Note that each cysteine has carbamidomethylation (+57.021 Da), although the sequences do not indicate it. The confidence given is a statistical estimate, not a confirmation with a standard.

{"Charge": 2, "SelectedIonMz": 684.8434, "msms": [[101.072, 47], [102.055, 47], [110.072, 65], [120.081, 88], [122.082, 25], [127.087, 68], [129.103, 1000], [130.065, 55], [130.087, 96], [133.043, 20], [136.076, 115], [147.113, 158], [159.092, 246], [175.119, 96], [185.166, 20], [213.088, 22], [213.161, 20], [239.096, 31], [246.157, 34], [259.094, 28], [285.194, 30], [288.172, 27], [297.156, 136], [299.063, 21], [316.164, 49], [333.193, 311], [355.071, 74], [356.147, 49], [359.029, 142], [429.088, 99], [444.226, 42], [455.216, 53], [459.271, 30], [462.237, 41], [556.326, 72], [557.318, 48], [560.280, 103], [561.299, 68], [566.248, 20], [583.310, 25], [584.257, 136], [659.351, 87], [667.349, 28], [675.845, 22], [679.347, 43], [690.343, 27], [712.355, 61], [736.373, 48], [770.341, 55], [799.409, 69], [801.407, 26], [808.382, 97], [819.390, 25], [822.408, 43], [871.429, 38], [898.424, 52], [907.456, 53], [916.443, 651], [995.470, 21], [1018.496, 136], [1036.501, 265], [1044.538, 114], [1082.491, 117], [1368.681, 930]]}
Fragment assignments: 101.072 [imm(Q)], 102.055 [imm(E)], 129.103 [y1-H2O], 130.087 [y1-NH3], 147.113 [y1], 159.092 [imm(W)], 285.194 [internal GVK], 316.164 [y2-NH3], 333.193 [y2], 356.147 [internal PEE], 444.226 [y3-H2O], 455.216 [internal PEEV], 462.237 [y3], 561.299 [y4], 584.257 [internal PEEVE], 675.845 [precursor-H2O++], 679.347 [b7], 690.343 [y5], 770.341 [internal PEEVEW], 808.382 [b8], 819.390 [y6], 898.424 [y7-H2O], 907.456 [b9], 916.443 [y7], 1018.496 [b10-H2O], 1036.501 [b10], 1044.538 [y8], 1368.681 [precursor]
Putative peptide: (pyro)-QGGVKPEEVEWK
Posterior probability: 0.99
Also possible: -
Theoretical neutral mass: 1367.6721 Da; Intensity explained: 71%; Bonds covered: 8 of 11; Observed mass: 1367.672 Da

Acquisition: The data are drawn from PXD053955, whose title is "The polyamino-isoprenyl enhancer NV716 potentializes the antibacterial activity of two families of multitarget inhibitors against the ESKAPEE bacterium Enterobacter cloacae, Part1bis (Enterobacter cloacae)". The sample originates from Enterobacter cloacae. Sample details: strain: ATCC 23355; material: cell lysate; extract: streptavidin enrichment of click-labelled proteins. Proteins were subjected to digestion with trypsin. Recorded on Q Exactive Plus. Where isotope peaks gave a fragment's charge, it was converted to its singly charged m/z.